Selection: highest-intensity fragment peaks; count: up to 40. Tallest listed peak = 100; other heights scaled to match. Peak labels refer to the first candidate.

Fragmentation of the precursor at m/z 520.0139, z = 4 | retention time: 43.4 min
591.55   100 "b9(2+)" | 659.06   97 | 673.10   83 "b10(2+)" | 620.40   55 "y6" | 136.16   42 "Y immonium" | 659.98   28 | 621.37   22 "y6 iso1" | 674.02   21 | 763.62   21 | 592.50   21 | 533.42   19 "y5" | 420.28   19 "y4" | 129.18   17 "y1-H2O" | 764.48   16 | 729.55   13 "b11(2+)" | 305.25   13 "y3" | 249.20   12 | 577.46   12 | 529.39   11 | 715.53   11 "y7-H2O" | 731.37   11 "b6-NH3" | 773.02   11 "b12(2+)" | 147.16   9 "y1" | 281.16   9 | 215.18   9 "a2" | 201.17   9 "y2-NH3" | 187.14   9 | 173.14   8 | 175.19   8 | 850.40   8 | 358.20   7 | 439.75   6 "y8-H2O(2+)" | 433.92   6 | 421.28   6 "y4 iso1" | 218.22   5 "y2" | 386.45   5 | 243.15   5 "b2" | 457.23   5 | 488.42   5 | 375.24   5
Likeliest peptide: LERDFSRYNYLSLDSAK - near certain
Elemental formula: C92H141N25O30; Precursor error: -0.5 ppm; Share of listed intensity explained: 60%; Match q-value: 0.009; Order taken from the database: L1-E2, R3-N9

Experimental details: The biological material was derived from Mus musculus. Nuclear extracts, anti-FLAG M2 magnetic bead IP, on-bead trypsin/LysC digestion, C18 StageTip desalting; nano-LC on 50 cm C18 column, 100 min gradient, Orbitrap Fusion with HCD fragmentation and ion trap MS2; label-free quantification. Sample conditions: strain: TX1072 female embryonic stem cell line or derived clone; material: embryonic stem cell nuclear extract; extract: anti-FLAG immunoprecipitation, on-bead digest. The protein sample was treated with trypsin for digestion. Fragmentation was carried out by HCD, with Orbitrap Fusion as the instrument. Fragment tolerance: 0.5 m/z.